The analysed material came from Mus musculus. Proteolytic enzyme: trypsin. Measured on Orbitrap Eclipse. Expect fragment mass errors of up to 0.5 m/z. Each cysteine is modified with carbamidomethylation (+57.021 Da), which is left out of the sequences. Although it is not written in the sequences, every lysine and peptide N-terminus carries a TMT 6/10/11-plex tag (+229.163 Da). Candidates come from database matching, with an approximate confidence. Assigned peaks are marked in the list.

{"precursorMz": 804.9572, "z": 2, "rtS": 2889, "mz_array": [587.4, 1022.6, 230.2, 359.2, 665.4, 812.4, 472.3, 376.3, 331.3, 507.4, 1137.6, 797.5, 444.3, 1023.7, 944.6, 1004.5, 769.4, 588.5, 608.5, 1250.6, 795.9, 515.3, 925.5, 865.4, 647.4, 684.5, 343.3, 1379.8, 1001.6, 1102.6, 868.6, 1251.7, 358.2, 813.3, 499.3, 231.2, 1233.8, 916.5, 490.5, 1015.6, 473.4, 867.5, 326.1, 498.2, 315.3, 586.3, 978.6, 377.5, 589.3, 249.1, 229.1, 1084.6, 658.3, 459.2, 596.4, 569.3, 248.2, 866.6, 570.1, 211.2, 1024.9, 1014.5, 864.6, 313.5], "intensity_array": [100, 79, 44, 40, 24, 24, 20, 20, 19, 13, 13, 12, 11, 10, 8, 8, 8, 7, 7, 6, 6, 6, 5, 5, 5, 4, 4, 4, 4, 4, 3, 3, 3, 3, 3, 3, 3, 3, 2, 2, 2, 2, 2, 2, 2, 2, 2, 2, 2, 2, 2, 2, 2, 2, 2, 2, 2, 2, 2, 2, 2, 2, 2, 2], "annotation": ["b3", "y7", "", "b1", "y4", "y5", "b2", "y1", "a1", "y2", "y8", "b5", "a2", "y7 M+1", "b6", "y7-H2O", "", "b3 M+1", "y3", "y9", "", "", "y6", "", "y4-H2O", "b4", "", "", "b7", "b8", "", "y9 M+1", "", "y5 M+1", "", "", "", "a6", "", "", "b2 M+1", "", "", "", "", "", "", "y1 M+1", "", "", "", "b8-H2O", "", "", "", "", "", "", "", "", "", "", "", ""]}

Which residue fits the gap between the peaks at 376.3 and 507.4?
The difference is 131.1, which corresponds to methionine (M), residue mass 131.0.

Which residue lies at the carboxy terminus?
Lysine [K].

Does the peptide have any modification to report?
No, none to report.

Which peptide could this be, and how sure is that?
EIDPIFGTMK
Chance of being right: 99%

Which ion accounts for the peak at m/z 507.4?
The m/z 507.4 peak is y2, meaning the last 2 residues (MK), charge 1+.

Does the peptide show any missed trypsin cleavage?
None.

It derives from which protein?
Amino acid transporter heavy chain SLC3A1 (Slc3a1, Q91WV7), residues 181 to 190.